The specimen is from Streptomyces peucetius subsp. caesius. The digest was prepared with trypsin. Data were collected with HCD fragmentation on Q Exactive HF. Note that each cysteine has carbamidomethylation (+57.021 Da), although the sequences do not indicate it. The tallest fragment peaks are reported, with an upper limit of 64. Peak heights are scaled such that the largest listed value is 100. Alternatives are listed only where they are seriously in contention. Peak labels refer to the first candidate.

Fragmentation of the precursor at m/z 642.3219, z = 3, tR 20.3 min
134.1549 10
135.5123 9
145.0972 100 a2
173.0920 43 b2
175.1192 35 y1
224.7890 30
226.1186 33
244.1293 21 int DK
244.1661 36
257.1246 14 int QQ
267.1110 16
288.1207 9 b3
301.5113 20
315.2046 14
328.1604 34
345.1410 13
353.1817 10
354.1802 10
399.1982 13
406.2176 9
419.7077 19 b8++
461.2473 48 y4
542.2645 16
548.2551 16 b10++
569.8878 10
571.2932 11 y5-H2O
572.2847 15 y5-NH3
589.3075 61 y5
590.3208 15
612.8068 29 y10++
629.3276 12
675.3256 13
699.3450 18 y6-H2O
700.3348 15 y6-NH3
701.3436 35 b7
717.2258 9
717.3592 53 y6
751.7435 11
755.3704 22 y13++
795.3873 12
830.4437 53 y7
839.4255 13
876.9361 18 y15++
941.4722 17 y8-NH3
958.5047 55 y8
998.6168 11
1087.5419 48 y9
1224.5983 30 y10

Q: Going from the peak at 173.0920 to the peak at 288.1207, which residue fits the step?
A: They sit 115.0287 apart, and that matches aspartate (D) (residue mass 115.0269).

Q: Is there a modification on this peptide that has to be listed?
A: No, there is none to report.

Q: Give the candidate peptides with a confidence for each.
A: TADKDAVHEQLQQGTQR (0.99)

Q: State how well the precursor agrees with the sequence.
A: Error +2.1 ppm vs. calculated m/z 642.3206.

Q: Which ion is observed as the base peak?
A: m/z 145.0972 represents a2, namely the first 2 residues (TA), charge 1+, minus CO.

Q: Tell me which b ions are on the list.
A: b2, b3, b7, b8 and b10.

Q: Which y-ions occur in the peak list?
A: y1, y4, y5, y6, y7, y8, y9, y10, y13 and y15.